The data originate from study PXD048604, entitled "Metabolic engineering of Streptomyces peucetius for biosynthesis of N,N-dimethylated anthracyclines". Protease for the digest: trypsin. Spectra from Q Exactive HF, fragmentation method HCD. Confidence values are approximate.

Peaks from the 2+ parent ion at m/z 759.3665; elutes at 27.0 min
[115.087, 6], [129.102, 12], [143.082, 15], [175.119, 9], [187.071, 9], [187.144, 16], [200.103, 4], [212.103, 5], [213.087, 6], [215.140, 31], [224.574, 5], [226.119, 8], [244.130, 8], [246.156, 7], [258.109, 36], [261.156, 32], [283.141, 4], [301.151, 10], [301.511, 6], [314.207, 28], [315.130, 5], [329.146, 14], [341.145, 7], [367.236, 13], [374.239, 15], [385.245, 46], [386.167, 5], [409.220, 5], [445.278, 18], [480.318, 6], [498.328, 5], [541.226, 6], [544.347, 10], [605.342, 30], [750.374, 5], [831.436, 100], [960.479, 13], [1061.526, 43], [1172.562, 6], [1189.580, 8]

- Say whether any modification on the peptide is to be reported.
  No, nothing to report.

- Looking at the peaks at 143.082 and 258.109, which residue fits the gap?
  The residue matching the gap of 115.027 is aspartate (D), residue mass 115.027.

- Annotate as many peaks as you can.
  y1 +R 175.119, y2 +A 246.156, y3 +Y 409.220, y5 +PV 605.342, y7 +PE 831.436, y8 +E 960.479, y9 +T 1061.526, y10 +Q 1189.580, b2 +AA 143.082, b3 +D 258.109, b4 +A 329.146, y10-NH3 1172.562, b6-NH3 541.226, a2 115.087, a4 301.151, int(AD) 187.071, int(AQ) 200.103, int(DAQ) 315.130, int(ADAQ) 386.167

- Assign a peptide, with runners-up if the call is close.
  1) AADAQTEPEPVYAR | 99%

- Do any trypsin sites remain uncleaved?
  None present.

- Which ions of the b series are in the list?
  b2, b3 and b4.

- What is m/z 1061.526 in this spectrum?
  Assignment for m/z 1061.526: y9, i.e. the last 9 residues (TEPEPVYAR), charge 1+.